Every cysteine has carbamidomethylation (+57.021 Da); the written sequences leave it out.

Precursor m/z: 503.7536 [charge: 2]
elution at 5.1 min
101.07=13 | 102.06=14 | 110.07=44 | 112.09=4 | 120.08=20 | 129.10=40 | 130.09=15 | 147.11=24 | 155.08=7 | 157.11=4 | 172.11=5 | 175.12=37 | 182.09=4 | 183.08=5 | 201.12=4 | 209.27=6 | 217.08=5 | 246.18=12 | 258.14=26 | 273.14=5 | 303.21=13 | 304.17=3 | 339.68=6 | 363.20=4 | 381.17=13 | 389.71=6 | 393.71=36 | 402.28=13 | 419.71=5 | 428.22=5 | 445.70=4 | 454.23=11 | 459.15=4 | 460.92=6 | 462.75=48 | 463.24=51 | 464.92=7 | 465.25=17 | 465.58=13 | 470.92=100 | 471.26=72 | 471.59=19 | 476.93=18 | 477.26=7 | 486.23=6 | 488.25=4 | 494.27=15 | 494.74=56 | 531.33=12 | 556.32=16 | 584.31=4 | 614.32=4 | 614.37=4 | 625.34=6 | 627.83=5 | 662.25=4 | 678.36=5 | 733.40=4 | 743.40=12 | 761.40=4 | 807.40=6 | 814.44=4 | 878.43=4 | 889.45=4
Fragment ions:
101.07,a1
102.06,imm. E
112.09,imm. R-17
157.11,y1-18
172.11,a2
175.12,y1
182.09,b2-18
183.08,b2-17
303.21,y2
339.68,y5^2
402.28,y3
459.15,b4-17
494.74,precursor-18^2
531.33,y4
614.37,y5-64
678.36,y5
743.40,y6-64
807.40,y6
814.44,y7-64
878.43,y7
Match: QAEM[Oxidation]EVKR
How sure: confident, 99%
Modifications: oxidation on M4; Elemental formula: C40H71N13O15S; Share of listed intensity explained: 24%; Bond coverage: 7 of 7; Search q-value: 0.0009; Protein: UBX domain-containing protein 4 (UBXN4, Q92575); Residues: 302-309; Protein's organism: Homo sapiens; Precursor neutral mass: 1005.493 Da

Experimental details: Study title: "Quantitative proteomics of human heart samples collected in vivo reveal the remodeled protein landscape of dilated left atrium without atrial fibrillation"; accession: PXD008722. Species of origin: Homo sapiens. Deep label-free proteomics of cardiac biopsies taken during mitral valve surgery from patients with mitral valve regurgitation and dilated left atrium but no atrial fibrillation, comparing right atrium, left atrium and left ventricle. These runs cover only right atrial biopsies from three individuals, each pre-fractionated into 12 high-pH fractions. Experimental condition: material: right atrium biopsy; clinical group: mitral valve regurgitation; fraction: 6. Proteins were digested with trypsin. Instrument = Q Exactive; fragmentation = HCD.